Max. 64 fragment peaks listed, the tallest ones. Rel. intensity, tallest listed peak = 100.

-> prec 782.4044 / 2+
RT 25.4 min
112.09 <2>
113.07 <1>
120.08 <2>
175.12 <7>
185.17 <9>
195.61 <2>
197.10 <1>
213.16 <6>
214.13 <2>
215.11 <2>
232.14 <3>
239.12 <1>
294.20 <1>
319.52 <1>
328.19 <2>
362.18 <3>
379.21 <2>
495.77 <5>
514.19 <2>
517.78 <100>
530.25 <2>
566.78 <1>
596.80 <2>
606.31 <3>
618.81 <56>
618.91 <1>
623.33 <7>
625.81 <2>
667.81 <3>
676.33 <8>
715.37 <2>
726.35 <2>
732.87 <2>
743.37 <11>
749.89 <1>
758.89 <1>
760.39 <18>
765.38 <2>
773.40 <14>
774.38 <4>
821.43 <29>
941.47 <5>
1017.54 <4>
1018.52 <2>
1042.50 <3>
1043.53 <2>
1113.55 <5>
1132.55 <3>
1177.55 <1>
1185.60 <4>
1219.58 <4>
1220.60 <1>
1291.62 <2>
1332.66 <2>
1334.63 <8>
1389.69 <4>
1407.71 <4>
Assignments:
112.09,imm. R-NH3
120.08,imm. F
175.12,y1
185.17,a2
213.16,b2
215.11,y2-NH3
232.14,y2
328.19,b3
362.18,y3-NH3
379.21,y3
517.78,y9++
530.25,b5
566.78,y10-NH3++
606.31,y5-NH3
618.81,y11++
623.33,y5
667.81,y12-NH3++
676.33,y12++
726.35,b7-NH3
732.87,y13++
743.37,b7
773.40,precursor-H2O++
821.43,y7
941.47,b9
1017.54,y9-NH3
1132.55,y10-NH3
1185.60,b11
1219.58,y11-NH3
1332.66,b12
1334.63,y12-NH3
1389.69,b13
Sequence: VLDSDGRPTPFFGR
Probability correct: 99%
Chemical formula: C70H106N20O21
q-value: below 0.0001
Residues whose order the peaks leave open: S4-D5, G6-R7, P8-T9, P10-F11

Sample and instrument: The study covers Nitratidesulfovibrio vulgaris str. Hildenborough and Methanococcus maripaludis S2. The sample: material: whole cells; medium: CCMA medium, anaerobic, 37 °C; time: stationary phase. The protein sample was treated with trypsin for digestion. Instrument: Orbitrap Exploris 480, HCD.